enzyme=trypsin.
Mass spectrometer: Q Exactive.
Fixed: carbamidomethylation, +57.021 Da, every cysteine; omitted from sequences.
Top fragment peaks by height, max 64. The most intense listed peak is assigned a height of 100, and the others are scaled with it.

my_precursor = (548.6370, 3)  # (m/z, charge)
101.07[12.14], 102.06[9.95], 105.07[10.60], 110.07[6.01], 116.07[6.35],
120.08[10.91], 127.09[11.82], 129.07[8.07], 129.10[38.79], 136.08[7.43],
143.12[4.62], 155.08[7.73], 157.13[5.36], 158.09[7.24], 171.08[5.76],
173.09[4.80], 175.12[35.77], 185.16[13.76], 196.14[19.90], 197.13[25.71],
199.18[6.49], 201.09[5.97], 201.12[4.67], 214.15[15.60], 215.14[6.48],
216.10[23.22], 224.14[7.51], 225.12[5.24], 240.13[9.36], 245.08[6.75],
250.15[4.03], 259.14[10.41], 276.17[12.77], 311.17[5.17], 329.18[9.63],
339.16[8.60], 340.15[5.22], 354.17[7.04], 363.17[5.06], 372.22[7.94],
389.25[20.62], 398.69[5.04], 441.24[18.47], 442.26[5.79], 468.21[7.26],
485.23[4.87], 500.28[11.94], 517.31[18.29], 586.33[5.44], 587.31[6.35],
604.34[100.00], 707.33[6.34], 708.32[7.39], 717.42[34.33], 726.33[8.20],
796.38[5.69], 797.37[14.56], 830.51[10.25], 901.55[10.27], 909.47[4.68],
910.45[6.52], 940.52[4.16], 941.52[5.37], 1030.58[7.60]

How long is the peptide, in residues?
14 amino acid residues.

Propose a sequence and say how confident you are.
QLDEKEALISQLTR (confident, 99%)

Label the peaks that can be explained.
604.34 = y5+; 175.12 = y1+; 717.42 = y6+; 197.13 = LT-H2O internal; 216.10 = SQ internal; 389.25 = y3+; 517.31 = y4+; 214.15 = a2+; 797.37 = b7-NH3+; 276.17 = y2+; 101.07 = a1+; 500.28 = y4-NH3+; 259.14 = y2-NH3+; 901.55 = y8+; 830.51 = y7+; 102.06 = immonium E; 329.18 = a3+; 339.16 = b3-H2O+; 726.33 = b6-NH3+; 372.22 = y3-NH3+; 224.14 = b2-H2O+; 468.21 = b4-H2O+; 158.09 = y1-NH3+; 245.08 = DE internal; 910.45 = b8-NH3+; 215.14 = LT internal; 587.31 = y5-NH3+; 201.09 = EA internal; 442.26 = KEAL internal; 796.38 = b7-H2O+; 586.33 = y5-H2O+; 225.12 = b2-NH3+; 340.15 = b3-NH3+; 363.17 = b6-H2O++; 398.69 = b7-H2O++; 173.09 = EA-CO internal; 909.47 = b8-H2O+; 201.12 = IS internal; 250.15 = y4-H2O++

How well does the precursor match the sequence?
The error is +0.1 ppm relative to the theoretical m/z of 548.6369.